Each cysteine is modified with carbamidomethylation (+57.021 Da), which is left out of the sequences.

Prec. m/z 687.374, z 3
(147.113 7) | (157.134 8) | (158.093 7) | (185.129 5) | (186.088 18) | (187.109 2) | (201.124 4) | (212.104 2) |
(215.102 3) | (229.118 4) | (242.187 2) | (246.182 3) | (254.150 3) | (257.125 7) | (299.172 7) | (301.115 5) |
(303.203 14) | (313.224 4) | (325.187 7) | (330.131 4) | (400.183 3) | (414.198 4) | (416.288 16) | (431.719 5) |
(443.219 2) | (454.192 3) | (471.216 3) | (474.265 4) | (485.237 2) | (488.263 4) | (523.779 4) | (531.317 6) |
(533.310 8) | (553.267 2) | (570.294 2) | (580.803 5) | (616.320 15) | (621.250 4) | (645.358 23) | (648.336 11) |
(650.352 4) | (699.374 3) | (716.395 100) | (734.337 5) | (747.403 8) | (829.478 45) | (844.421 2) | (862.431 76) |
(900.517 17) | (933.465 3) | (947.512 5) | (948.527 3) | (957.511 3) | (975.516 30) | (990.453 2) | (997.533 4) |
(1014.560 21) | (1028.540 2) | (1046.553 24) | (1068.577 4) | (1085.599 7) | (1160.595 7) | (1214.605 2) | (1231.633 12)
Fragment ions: y1 +K at 147.113, y2 +V at 246.182, y3 +G at 303.203, y4 +L at 416.288, y5 +D at 531.317, y6 +N at 645.358, y7 +A at 716.395, y8 +I at 829.478, y9 +A at 900.517, y10 +N at 1014.560, y11 +A at 1085.599, b2 +KL at 242.187, b3 +A at 313.224, b5 +GY at 533.310, b6 +D at 648.336, b7 +V at 747.403, b8 +D at 862.431, b8^2 at 431.719, b9 +I at 975.516, b9^2 at 488.263, b10 +A at 1046.553, b10^2 at 523.779, b11 +N at 1160.595, b11^2 at 580.803, b12 +A at 1231.633, b12^2 at 616.320, b19^2 at 957.511, y7-NH3 at 699.374, y10-NH3 at 997.533, y11-NH3 at 1068.577, b8-H2O at 844.421, b10-H2O at 1028.540, b12-NH3 at 1214.605, a9 at 947.512, int LA-CO at 157.134, int AN-CO at 158.093, int LA at 185.129, int AN at 186.088, int DV-CO at 187.109, int DI-CO at 201.124, int DV at 215.102, int DI at 229.118, int ANA at 257.125, int IAN at 299.172, int AND at 301.115, int DVD at 330.131, int NDLG at 400.183, int DIAN at 414.198, int DVDI at 443.219, a9 iso1 at 948.527
Peptide matches:
1) KLAGYDVDIANAIANDLGVK, 99%
PTMs: none | Chemical formula: C91H150N24O30 | Monoisotopic mass: 2059.0950 Da | Explained intensity: 92% | Backbone bonds with an ion: 17 of 19 | Organism: Photorhabdus laumondii | Order taken from the database: K1-L2, G4-Y5

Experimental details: The sample analysed here came from Photorhabdus laumondii. The study examines how the Hfq-dependent small RNA ArcZ controls specialized metabolite production in entomopathogenic bacteria by base-pairing with the mRNA of the repressor HexA. Label-free proteomics of bacterial cell pellets was used alongside transcriptomics to describe the regulon. The sample was digested using trypsin. Acquisition was done on Q Exactive.